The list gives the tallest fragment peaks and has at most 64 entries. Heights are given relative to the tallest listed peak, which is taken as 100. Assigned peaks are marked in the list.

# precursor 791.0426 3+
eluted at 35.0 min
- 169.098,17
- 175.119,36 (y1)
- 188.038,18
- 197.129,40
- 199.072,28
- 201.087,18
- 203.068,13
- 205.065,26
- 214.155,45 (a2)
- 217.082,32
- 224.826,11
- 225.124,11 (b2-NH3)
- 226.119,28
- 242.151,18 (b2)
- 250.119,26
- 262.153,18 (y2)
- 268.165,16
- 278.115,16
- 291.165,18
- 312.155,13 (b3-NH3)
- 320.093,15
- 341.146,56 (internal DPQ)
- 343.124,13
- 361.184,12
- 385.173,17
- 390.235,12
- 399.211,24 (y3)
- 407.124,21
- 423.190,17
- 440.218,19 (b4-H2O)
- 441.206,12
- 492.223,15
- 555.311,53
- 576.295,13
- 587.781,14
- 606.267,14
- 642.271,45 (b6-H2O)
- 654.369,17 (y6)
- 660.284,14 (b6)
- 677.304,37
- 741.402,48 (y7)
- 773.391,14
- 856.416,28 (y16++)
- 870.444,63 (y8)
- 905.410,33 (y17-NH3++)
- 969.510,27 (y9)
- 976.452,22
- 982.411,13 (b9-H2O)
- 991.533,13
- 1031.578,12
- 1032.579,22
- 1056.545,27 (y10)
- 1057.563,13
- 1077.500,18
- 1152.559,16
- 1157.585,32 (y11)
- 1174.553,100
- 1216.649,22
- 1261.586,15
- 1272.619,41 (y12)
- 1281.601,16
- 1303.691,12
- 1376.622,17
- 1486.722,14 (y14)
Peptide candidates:
  QLSESDPQDVDTSVESVGVHSR	0.99
Elemental formula: C96H155N29O41; Bond coverage: 13 of 21; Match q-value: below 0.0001; Organism: Streptomyces peucetius; Precursor neutral mass: 2370.106 Da; Stretches of unproven order: Q1-L2, S3-D6, P7-Q8, D9-V10, V17-V19

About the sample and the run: The sample was sourced from Streptomyces peucetius subsp. caesius. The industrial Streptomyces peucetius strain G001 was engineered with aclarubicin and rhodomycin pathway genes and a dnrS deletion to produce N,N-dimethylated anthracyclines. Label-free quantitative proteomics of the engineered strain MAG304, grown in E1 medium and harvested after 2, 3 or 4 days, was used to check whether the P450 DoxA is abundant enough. The peptides come from proteins digested with trypsin. Instrument: Q Exactive HF; fragmentation: HCD.